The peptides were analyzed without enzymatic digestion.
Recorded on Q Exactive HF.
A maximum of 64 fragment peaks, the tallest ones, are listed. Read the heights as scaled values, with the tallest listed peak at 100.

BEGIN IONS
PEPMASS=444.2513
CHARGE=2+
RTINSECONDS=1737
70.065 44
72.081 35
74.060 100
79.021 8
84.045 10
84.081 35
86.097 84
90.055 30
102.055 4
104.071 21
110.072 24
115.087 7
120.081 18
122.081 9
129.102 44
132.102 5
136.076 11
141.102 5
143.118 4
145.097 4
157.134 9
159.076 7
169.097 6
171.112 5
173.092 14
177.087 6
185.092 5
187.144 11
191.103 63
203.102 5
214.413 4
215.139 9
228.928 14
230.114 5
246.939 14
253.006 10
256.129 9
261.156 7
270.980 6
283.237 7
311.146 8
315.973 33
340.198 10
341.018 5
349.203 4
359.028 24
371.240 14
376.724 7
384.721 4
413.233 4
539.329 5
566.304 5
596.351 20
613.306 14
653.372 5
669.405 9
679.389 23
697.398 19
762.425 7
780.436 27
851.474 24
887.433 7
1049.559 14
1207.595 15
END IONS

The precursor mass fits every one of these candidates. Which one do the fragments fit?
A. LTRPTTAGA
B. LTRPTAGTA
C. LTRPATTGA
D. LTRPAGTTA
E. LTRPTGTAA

Candidate D.

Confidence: 99%
Assigned peaks:
| m/z | ion |
|---|---|
| 70.065 | imm. P |
| 74.060 | imm. T |
| 86.097 | imm. L/I |
| 90.055 | y1 |
| 173.092 | y2-H2O |
| 187.144 | a2 |
| 191.103 | y2 |
| 215.139 | b2 |
| 230.114 | int(AGT) |
| 340.198 | b7-H2O²⁺ |
| 349.203 | b7²⁺ |
| 371.240 | b3 |
| 539.329 | b5 |
| 596.351 | b6 |
| 669.405 | a7 |
| 679.389 | b7-H2O |
| 697.398 | b7 |
| 780.436 | b8-H2O |